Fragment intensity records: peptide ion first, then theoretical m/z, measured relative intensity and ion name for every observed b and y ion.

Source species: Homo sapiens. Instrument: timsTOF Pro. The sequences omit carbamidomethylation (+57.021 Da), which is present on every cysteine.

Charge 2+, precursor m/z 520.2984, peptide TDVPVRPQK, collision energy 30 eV
217.082, 152 b(2)
372.224, 66 y(3)
413.203, 113 b(4)
512.271, 196 b(5)
528.325, 119 y(4)
627.394, 242 y(5)
724.446, 999 y(6)
765.425, 75 b(7)
823.515, 129 y(7)
893.484, 85 b(8)
938.542, 100 y(8)

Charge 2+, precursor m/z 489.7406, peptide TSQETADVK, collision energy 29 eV
246.181, 703 y(2)
361.208, 559 y(3)
446.188, 624 b(4)
533.293, 585 y(5)
662.336, 999 y(6)
790.394, 237 y(7)
877.426, 177 y(8)

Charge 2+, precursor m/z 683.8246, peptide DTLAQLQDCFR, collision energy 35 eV
330.166, 698 b(3)
401.203, 391 b(4)
482.218, 514 y(3)
529.262, 128 b(5)
597.245, 290 y(4)
642.346, 547 b(6)
725.304, 502 y(5)
838.388, 759 y(6)
966.446, 553 y(7)
1037.483, 999 y(8)
1150.567, 145 y(9)

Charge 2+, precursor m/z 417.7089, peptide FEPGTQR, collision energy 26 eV
374.171, 505 b(3)
404.225, 433 y(3)
461.247, 891 y(4)
558.299, 999 y(5)
687.342, 525 y(6)

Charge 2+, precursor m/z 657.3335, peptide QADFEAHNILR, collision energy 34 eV
515.330, 452 y(4)
652.389, 999 y(5)
723.426, 112 y(6)
852.469, 643 y(7)
999.537, 324 y(8)
1185.601, 335 y(10)